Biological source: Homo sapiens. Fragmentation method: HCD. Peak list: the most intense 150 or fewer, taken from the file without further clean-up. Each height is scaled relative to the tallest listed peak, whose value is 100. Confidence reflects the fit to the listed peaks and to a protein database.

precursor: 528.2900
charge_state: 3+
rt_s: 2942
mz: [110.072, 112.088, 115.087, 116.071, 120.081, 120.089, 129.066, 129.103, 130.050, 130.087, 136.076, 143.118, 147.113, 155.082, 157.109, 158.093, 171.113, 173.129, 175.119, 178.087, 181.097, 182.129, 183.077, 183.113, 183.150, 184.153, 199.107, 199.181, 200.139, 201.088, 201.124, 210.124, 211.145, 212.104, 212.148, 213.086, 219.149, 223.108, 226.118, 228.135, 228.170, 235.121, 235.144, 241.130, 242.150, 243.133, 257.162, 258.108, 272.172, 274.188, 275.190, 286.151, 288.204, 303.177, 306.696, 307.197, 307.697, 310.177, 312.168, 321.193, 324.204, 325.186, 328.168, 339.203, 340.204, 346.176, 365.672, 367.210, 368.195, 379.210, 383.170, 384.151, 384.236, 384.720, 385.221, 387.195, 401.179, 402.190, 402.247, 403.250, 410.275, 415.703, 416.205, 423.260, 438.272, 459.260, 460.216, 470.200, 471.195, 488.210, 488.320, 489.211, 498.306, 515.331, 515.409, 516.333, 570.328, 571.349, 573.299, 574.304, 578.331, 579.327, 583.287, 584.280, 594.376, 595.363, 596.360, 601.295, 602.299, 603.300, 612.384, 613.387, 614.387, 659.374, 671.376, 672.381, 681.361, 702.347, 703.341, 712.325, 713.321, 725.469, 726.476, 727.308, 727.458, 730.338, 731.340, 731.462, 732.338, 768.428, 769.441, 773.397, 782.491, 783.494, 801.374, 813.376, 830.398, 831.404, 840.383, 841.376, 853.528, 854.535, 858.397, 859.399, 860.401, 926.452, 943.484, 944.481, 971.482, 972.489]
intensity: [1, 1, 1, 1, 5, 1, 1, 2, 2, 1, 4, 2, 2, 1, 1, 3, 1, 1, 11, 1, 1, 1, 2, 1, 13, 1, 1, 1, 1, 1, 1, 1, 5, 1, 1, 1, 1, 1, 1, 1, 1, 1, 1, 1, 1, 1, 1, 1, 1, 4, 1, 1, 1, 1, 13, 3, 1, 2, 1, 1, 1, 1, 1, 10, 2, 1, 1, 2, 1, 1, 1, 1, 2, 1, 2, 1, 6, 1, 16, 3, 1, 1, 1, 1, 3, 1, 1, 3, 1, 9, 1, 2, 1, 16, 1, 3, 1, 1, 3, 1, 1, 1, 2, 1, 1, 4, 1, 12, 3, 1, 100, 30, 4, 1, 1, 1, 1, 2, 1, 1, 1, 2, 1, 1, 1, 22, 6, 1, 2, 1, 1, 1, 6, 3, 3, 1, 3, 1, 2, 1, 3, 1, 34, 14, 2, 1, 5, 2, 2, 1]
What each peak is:
- y1 +R, 175.119
- y2 +V, 274.188
- y3 +Q, 402.247
- y4 +L, 515.331
- y5 +P, 612.384
- y5(2+), 306.696
- y6 +L, 725.469
- y7 +G, 782.491
- y8 +A, 853.528
- b2 +RE, 286.151
- b3 +D, 401.179
- b4 +S, 488.210
- b5 +L, 601.295
- b6 +E, 730.338
- b6(2+), 365.672
- b7 +A, 801.374
- b8 +G, 858.397
- b9 +L, 971.482
- y1-H2O, 157.109
- y1-NH3, 158.093
- y2-NH3, 257.162
- y3-H2O, 384.236
- y3-NH3, 385.221
- y4-NH3, 498.306
- y5-NH3, 595.363
- b3-H2O, 383.170
- b3-NH3, 384.151
- b4-H2O, 470.200
- b5-H2O, 583.287
- b6-H2O, 712.325
- b8-H2O, 840.383
- b8-NH3, 841.376
- a4, 460.216
- a5, 573.299
- a6, 702.347
- a8, 830.398
- a9, 943.484
- internal AG, 129.066
- internal GL-CO, 143.118
- internal GL, 171.113
- internal SL-CO, 173.129
- internal EA-H2O, 183.077
- internal SL-H2O, 183.113
- internal LP-CO, 183.150
- internal QV-CO, 200.139
- internal EA, 201.088
- internal SL, 201.124
- internal LP, 211.145
- internal QV, 228.135
- internal LQ, 242.150
- internal LE, 243.133
- internal EAG, 258.108
- internal PLQ, 339.203
- internal PLQV, 438.272
- Imm-R-NH3, 112.088
- internal LP-CO 13C, 184.153
- internal LP 13C, 212.148
- y2 13C, 275.190
- y5(2+) 13C, 307.197
- y5(2+) 13C2, 307.697
- internal PLQ 13C, 340.204
- y3 13C, 403.250
- b4 13C, 489.211
- y4 13C, 516.333
- a5 13C, 574.304
- b5 13C, 602.299
- b5 13C2, 603.300
- y5 13C, 613.387
- y5 13C2, 614.387
- y6 13C, 726.476
- b6 13C, 731.340
- b6 13C2, 732.338
- y7 13C, 783.494
- a8 13C, 831.404
- y8 13C, 854.535
- b8 13C, 859.399
- b8 13C2, 860.401
- a9 13C, 944.481
- b9 13C, 972.489
First choice: REDSLEAGLPLQVR (high, 99%)
Mods: none; Monoisotopic mass: 1581.8475 Da; Precursor mass error: +0.4 ppm; Share of listed intensity explained: 88%; Cleavages seen: 12 of 13; Order taken from the database: R1-E2